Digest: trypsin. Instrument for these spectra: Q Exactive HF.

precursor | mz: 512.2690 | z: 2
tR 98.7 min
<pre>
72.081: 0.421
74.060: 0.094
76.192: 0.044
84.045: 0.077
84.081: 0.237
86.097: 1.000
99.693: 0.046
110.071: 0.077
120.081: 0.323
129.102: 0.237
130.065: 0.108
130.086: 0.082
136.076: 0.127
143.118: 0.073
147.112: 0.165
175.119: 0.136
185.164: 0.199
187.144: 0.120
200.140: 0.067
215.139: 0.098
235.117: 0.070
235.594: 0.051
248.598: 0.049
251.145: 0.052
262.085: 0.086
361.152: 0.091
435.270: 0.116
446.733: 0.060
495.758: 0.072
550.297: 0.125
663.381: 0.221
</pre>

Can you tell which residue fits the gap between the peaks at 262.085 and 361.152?
The match is valine (V): gap 99.067, residue mass 99.068.

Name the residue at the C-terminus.
R, arginine.

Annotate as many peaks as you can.
175.119	y(1)
435.270	y(3)
550.297	y(4)
663.381	y(5)
262.085	b(2)
361.152	b(3)
72.081	immonium V
86.097	immonium L/I
120.081	immonium F

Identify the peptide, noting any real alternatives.
M[Oxidation]NVIDFLR (high, 99%)